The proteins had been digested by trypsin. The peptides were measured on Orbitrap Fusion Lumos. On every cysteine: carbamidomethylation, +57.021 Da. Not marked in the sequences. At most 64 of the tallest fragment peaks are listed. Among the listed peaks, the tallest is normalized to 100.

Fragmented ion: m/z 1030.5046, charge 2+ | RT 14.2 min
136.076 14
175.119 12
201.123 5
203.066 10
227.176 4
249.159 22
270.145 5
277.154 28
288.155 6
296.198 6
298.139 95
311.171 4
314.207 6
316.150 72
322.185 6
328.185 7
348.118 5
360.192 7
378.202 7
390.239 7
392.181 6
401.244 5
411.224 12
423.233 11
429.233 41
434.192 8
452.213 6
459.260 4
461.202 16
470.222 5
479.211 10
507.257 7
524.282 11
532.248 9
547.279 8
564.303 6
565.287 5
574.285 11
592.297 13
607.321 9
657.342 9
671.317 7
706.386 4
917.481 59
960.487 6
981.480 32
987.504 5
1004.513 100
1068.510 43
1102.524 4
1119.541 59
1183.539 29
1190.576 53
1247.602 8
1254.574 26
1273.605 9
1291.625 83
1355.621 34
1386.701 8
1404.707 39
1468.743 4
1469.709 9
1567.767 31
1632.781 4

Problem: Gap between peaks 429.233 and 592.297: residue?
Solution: Gap: 163.064 | Match: tyrosine (Y) | Residue mass: 163.063

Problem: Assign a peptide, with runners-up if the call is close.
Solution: DSIIYLTADSPNVM(+15.99)TTFR - almost certain

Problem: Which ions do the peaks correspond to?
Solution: 1004.51 (y9-CH4SO), 298.14 (b3-H2O), 1291.63 (y12-CH4SO), 316.15 (b3), 917.48 (y8-CH4SO), 1119.54 (y10-CH4SO), 1190.58 (y11-CH4SO), 1068.51 (y9), 429.23 (b4), 1404.71 (y13-CH4SO), 1355.62 (y12), 981.48 (y8), 1567.77 (y14-CH4SO), 1183.54 (y10), 277.15 (IY internal), 1254.57 (y11), 249.16 (IY-CO internal), 136.08 (imm Y), 592.30 (b5), 175.12 (y1), 411.22 (b4-H2O), 524.28 (y4), 574.29 (b5-H2O), 423.23 (y3), 203.07 (b2), 607.32 (y5-CH4SO), 671.32 (y5), 507.26 (y4-NH3), 378.20 (YLT internal), 390.24 (IIY internal), 360.19 (YLT-H2O internal), 288.16 (a3), 322.19 (y2), 564.30 (a5), 314.21 (SII internal), 296.20 (SII-H2O internal), 201.12 (SI internal), 227.18 (II internal), 706.39 (y6-CH4SO), 311.17 (PNV internal)

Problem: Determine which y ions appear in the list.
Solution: y1, y2, y3, y4, y5, y8, y9, y10, y11 and y12.